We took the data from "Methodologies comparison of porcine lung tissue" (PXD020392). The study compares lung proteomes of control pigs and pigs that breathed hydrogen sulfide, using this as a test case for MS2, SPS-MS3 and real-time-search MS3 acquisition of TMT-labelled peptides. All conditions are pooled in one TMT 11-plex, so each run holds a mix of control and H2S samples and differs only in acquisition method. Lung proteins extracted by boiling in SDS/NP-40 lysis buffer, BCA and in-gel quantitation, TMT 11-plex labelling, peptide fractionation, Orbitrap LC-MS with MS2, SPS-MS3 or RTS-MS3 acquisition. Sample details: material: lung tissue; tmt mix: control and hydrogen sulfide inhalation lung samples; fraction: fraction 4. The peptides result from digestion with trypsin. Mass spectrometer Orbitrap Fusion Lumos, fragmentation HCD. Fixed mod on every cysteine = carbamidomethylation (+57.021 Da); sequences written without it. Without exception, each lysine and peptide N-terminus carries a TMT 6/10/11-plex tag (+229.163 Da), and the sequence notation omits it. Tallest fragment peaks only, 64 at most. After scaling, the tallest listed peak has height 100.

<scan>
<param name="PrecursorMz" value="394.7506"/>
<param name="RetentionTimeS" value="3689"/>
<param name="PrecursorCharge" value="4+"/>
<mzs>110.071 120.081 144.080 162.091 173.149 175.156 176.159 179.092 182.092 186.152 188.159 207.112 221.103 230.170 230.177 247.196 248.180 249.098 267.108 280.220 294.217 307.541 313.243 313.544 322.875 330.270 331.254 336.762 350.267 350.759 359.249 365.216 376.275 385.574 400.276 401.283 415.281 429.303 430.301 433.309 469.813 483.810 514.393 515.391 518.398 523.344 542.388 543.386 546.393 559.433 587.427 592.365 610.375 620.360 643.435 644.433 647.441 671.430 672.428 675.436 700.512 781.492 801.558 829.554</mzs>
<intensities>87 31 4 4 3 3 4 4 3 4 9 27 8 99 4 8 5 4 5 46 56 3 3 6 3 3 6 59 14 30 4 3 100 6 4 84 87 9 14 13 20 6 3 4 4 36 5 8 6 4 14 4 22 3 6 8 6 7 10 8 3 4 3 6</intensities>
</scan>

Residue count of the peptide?
The peptide has 7 residues.

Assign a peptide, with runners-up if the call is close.
KIEHSFK (confidence 99%)

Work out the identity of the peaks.
376.28: y1 | 523.34: y2 | 610.38: y3 | 587.43: b1 | 294.22: b1++ | 700.51: b2 | 350.76: b2++ | 829.55: b3 | 415.28: b3++ | 483.81: b4++ | 322.88: b4+++ | 359.25: y1-NH3 | 592.37: y3-H2O | 365.22: y4-H2O++ | 559.43: a1 | 801.56: a3 | 249.10: internal EH-H2O | 267.11: internal EH | 110.07: immonium H | 120.08: immonium F | 230.17: tag ion

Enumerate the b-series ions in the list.
b1, b2, b3 and b4.

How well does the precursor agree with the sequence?
Theoretical m/z 394.7511; mass error -1.3 ppm.

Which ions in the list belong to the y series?
y1, y2 and y3.